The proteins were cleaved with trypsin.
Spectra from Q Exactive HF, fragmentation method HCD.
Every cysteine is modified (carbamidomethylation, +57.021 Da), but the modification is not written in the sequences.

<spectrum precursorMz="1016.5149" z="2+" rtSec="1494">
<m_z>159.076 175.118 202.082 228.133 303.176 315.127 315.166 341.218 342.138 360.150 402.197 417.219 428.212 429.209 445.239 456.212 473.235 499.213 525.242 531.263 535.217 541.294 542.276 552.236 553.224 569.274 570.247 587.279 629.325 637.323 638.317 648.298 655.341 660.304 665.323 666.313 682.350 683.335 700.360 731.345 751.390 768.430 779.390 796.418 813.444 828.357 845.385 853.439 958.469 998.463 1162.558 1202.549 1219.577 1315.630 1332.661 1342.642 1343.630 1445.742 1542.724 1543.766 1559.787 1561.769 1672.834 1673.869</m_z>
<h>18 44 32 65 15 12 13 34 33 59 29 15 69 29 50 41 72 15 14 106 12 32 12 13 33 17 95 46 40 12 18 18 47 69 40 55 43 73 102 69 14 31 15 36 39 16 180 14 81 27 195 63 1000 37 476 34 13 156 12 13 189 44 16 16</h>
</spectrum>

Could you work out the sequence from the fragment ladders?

Precursor record: m/z 1016.5149 | charge 2+ | neutral mass 2031.015 Da.

From the C-terminus, the y series, with water plus one proton (19.018) as its origin:
y1 175.118: +156.100 = R
y2 303.176: +128.058 = Q
y3 417.219: +114.043 = N
y4 531.263: +114.044 = N
y5 660.304: +129.041 = E
y6 731.345: +71.041 = A
y7 845.385: +114.040 = N
y8 958.469: +113.084 = L/I
y10 1162.558: +204.089 = a gap that may be F + G (this step gives no order)
y11 1219.577: +57.019 = G
y12 1332.661: +113.084 = L/I
y13 1445.742: +113.081 = L/I
y14 1559.787: +114.045 = N
From the final y ion to the full peptide (MH+): 472.24 = residues left unassigned

b ladder as read from the N-terminus, with a proton (1.007) as the base:
b2 159.076: +158.069 = a gap that may be A + S, or G + T (this step gives no order)
b4 360.150: +201.074 = a gap that may be N + S (this step gives no order)
b5 473.235: +113.085 = L/I
b6 587.279: +114.044 = N
b7 700.360: +113.081 = L/I
b8 813.444: +113.084 = L/I

Result: <158.069><201.074>LNLLG<204.089>LNAENNQR, incomplete where a mass is shown. Mass does not tell L from I, so L stands for either.

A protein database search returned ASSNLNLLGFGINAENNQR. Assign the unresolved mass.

158.069 Da is AS, whose residues add up to 158.069.
201.074 Da is SN, whose residues add up to 201.075.
204.089 Da is FG, whose residues add up to 204.090.
Peptide mass: 2031.013 Da (calculated).

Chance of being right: 0.99
Fragment annotation: 1219.577 y11, 1332.661 y12, 1162.558 y10, 1559.787 y14, 845.385 y7, 1445.742 y13, 531.263 y4, 700.360 b7, 570.247 b6-NH3, 958.469 y8, 683.335 b7-NH3, 473.235 b5, 731.345 y6, 428.212 internal INAE, 660.304 y5, 228.133 internal NL, 1202.549 y11-NH3, 360.150 b4, 445.239 a5, 587.279 b6, 175.118 y1, 682.350 b7-H2O, 456.212 b5-NH3, 813.444 b8, 1315.630 y12-NH3, 796.418 b8-NH3, 341.218 internal LNL, 342.138 b4-H2O, 202.082 internal SN, 429.209 internal SNLN, 402.197 internal SSNL, 998.463 y9-NH3, 159.076 b2, 828.357 y7-NH3, 417.219 y3, 303.176 y2, 853.439 b9-NH3, 315.166 internal SNL, 315.127 internal NAE